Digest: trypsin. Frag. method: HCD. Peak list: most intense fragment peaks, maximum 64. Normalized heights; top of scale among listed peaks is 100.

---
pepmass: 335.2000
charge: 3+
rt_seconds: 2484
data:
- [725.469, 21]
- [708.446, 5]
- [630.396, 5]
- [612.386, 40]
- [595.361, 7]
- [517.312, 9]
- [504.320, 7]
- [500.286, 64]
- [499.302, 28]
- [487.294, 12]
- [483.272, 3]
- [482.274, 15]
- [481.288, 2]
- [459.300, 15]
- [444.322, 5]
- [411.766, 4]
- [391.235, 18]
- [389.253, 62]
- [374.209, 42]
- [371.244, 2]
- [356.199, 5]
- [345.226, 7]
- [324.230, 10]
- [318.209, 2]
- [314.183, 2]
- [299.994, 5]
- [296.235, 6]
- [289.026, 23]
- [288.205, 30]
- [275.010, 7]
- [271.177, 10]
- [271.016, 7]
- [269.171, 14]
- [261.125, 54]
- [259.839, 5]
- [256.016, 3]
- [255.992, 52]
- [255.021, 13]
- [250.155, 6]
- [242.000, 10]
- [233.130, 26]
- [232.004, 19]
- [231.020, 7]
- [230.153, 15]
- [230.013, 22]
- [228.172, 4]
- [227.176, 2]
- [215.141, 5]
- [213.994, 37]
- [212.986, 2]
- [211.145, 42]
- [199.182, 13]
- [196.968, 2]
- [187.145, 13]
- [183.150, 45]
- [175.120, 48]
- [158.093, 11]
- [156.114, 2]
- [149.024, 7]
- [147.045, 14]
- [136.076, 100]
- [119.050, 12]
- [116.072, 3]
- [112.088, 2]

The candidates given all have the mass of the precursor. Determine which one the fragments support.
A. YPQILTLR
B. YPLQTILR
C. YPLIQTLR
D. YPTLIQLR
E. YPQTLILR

Candidate C. Matched b and y ion counts: 4 for A, 5 for B, 8 for C, 3 for D and 3 for E.

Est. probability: 90%
Ions assigned: 112.09 is imm(R-NH3), 136.08 is imm(Y), 158.09 is y1-NH3, 175.12 is y1, 183.15 is internal-PL-CO, 187.15 is internal-TL-CO, 199.18 is internal-LI-CO, 211.15 is internal-PL, 215.14 is internal-TL, 227.18 is internal-LI, 233.13 is a2, 250.16 is y4-H2O²⁺, 261.13 is b2, 271.18 is y2-NH3, 288.21 is y2, 324.23 is internal-PLI, 356.20 is b3-H2O, 371.24 is y3-H2O, 374.21 is b3, 389.25 is y3, 411.77 is y7-H2O²⁺, 459.30 is a4, 487.29 is b4, 499.30 is y4-H2O, 500.29 is y4-NH3, 517.31 is y4, 612.39 is y5-H2O, 630.40 is y5, 725.47 is y6-H2O